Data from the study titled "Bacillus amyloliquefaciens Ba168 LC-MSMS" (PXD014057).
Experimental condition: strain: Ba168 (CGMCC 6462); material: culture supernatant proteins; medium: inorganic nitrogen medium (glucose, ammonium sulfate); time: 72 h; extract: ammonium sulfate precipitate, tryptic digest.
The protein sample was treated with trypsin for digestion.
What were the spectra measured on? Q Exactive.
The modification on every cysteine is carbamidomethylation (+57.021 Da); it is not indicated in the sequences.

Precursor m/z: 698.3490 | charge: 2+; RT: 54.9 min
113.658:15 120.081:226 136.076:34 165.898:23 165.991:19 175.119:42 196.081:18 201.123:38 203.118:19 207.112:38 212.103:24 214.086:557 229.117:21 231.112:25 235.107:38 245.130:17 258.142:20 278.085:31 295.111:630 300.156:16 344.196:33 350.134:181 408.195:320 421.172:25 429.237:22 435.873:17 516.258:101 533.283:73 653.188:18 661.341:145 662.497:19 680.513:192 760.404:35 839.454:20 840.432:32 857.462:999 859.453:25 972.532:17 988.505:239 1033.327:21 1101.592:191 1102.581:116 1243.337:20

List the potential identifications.
FM(+15.99)IMPVGAPNFR
ID confidence: 99%

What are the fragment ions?
120.08 Imm-F
175.12 y1
212.10 internal PN
231.11 b2-CH4SO
245.13 internal IM
295.11 b2
344.20 b3-CH4SO
408.20 b3
429.24 y8++
516.26 y4-NH3
533.28 y4
661.34 y6
760.40 y7
840.43 y8-NH3
857.46 y8
988.51 y9
1101.59 y10

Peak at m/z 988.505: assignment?
The ion y9 gives the peak at m/z 988.505; it corresponds to the last 9 residues (MPVGAPNFR), charge 1+.

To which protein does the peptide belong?
Enolase (eno, A0A9Q3LJG5), residues 165 to 176.

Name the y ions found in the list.
y1, y4, y6, y7, y8, y9 and y10.